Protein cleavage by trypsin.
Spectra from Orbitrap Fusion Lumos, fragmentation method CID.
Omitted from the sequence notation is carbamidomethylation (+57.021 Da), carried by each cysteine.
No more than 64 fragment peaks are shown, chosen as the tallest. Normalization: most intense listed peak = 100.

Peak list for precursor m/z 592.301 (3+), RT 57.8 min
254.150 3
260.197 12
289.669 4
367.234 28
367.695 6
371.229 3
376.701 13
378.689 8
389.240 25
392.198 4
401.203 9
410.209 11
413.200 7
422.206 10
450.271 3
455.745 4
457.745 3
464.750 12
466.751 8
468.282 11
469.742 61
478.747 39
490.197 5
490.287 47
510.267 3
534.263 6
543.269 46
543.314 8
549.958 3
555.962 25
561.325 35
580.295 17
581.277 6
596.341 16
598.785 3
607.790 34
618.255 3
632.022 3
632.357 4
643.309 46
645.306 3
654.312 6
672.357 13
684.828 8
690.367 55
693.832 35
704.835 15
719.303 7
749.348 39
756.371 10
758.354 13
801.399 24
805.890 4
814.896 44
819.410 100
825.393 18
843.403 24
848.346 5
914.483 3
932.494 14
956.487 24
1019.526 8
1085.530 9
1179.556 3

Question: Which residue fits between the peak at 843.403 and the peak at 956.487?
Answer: Here the gap is 113.084, a match for leucine or isoleucine (L/I) with its residue mass of 113.084.

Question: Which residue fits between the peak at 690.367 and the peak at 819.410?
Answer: The residue mass of glutamate (E) is 129.043, which matches the gap of 129.043.

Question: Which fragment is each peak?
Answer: 254.150: b3 | 260.197: y2 | 367.234: b4 | 371.229: y3-H2O | 389.240: y3 | 401.203: y7-H2O++ | 410.209: y7++ | 450.271: b5-H2O | 457.745: y8-H2O++ | 466.751: y8++ | 468.282: b5 | 490.197: internal CSLE | 490.287: y4 | 510.267: y9++ | 543.314: y5-H2O | 561.325: y5 | 581.277: y10-H2O++ | 596.341: b6 | 645.306: y11-H2O++ | 654.312: y11++ | 672.357: y6-H2O | 690.367: y6 | 704.835: y12++ | 756.371: b7 | 801.399: y7-H2O | 819.410: y7 | 825.393: b8-H2O | 843.403: b8 | 914.483: y8-H2O | 932.494: y8 | 956.487: b9 | 1019.526: y9 | 1085.530: b10 | 1179.556: y10

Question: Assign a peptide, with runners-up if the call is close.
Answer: PGVLTQCSLEEATELK (0.99)

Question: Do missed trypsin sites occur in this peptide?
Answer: Count: 0.